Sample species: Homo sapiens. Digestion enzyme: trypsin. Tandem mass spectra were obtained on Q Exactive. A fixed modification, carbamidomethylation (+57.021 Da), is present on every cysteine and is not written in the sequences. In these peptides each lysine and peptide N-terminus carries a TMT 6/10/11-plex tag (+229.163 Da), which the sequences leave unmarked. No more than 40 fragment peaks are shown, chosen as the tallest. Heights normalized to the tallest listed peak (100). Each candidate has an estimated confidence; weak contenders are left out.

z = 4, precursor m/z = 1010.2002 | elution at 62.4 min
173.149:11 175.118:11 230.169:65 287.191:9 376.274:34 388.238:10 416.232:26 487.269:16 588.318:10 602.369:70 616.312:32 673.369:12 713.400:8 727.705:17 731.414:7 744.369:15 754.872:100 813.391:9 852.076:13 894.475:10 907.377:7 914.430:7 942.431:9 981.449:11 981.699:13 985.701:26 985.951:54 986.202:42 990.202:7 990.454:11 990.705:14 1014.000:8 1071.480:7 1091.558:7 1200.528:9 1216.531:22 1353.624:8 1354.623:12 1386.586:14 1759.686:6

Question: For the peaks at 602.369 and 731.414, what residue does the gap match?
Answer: That is a gap of 129.045, so it matches glutamate (E) (residue mass 129.043).

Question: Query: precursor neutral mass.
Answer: The expression (m/z − 1.00728) × 4 evaluates to 4036.772 Da.

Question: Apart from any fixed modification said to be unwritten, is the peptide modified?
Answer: Yes. To report: phosphorylation on S6.

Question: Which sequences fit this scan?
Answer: GEAEQS[Phospho]EEEADEEDKAEDAREEEYEPEK, probability 99%

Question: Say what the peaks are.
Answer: whole tag 230.17, b1 287.19, y1 376.27, a2 388.24, b2 416.23, b3 487.27, a4 588.32, y3 602.37, b4 616.31, internal EDKA 673.37, y4-H2O 713.40, y14^3 727.71, y4 731.41, b5 744.37, y10^2 754.87, b6-H3PO4 813.39, y17^3 852.08, y5 894.48, b7-H3PO4 942.43, precursor-H3PO4^4 985.70, precursor-H3PO4^4 M+1 985.95, precursor-H3PO4^4 M+2 986.20, b8-H3PO4 1071.48, b9-H3PO4 1200.53, b18-H3PO4^2 1216.53, b11-H3PO4 1386.59, b14-H3PO4 1759.69

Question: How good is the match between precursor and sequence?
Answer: m/z calculated: 1010.1992. Resulting error: +0.9 ppm.

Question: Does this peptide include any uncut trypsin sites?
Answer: Number missed: 2, directly after K15 and R20.